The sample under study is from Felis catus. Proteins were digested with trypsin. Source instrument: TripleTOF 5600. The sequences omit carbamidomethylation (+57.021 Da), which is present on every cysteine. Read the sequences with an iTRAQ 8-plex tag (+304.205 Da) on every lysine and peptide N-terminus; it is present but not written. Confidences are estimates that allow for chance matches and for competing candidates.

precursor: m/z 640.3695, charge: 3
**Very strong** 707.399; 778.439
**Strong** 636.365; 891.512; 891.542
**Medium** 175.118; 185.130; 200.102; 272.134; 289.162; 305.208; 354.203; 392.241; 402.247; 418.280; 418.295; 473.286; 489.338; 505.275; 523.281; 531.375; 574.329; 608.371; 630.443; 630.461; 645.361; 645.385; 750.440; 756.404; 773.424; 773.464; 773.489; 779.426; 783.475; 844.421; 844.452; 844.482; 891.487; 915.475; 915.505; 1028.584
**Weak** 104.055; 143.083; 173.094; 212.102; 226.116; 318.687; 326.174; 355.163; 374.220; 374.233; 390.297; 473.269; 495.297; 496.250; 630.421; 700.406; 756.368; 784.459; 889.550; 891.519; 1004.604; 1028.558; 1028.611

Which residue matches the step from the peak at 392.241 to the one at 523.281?
The spacing of 131.040 matches methionine (M), whose residue mass is 131.040.

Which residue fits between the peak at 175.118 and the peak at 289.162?
It works out to 114.044, which fits asparagine (N) (residue mass 114.043).

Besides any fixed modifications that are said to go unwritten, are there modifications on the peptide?
The answer is no.

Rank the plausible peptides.
SMLAALIAAQATALNR, 0.99

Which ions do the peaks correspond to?
778.439 is b5; 707.399 is b4; 636.365 is b3; 574.329 is y5; 773.424 is y7; 915.505 is y9; 523.281 is b2; 844.452 is y8; 645.361 is y6; 175.118 is y1; 272.134 is y2-NH3; 392.241 is b1; 750.440 is a5; 200.102 is int AQ; 505.275 is b2-H2O; 608.371 is a3; 473.286 is y4; 185.130 is int LA; 402.247 is y3; 756.404 is y7-NH3; 305.208 is cleaved tag; 289.162 is y2; 1028.584 is y10; 891.519 is b6; 495.297 is a2; 104.055 is imm(M); 1004.604 is b7

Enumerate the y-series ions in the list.
y1, y2, y3, y4, y5, y6, y7, y8, y9 and y10.

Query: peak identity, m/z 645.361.
m/z: 645.361 | Ion: y6 | Description: the last 6 residues (ATALNR), charge 1+